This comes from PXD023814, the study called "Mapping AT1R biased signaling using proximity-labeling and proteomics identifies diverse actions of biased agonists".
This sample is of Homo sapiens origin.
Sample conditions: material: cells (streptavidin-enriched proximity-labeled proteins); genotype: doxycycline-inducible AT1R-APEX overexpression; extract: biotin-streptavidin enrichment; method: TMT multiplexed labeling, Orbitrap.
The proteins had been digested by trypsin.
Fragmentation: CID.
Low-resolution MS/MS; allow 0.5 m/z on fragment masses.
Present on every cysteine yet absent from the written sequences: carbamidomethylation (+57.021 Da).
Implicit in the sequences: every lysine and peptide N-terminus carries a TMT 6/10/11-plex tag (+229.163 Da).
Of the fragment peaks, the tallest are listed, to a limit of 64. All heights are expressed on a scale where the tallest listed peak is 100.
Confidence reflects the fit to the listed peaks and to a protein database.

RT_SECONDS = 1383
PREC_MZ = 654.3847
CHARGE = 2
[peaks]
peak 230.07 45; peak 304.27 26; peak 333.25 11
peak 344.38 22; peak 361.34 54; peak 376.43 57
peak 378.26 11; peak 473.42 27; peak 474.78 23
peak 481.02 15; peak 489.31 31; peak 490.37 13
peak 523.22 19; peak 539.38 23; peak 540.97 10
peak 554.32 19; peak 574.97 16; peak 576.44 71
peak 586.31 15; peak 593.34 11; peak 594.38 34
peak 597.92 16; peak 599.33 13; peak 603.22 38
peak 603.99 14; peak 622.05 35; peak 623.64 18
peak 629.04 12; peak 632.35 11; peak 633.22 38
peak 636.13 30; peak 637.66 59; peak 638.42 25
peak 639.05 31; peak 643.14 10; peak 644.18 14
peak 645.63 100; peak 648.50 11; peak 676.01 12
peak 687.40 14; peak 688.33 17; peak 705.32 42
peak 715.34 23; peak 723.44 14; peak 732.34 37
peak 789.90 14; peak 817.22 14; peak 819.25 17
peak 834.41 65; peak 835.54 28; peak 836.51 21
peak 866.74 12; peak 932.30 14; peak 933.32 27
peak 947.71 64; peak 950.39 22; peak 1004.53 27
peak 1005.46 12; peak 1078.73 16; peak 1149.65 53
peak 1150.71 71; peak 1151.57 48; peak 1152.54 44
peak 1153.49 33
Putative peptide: MIEESLK (confidence 0.99)
Chemical formula: C52[13C]8H104N10[15N]2O17S | Calculated mass: 1306.7572 Da | Explained intensity: 38% | Bond coverage: 6 of 6 | Protein match: Centriole and centriolar satellite protein OFD1 (OFD1, O75665) | Location: 921-927 | Organism: Homo sapiens
Peak assignments:
ion	m/z
a1	333.25
b1	361.34
y1	376.43
y2	489.31
y2 iso1	490.37
y3	576.44
b3	603.22
parent-H2O++	645.63
y4-H2O	687.40
y4-NH3	688.33
y4	705.32
b4	732.34
b5	819.25
y5	834.41
y5 iso1	835.54
b6	932.30
y6	947.71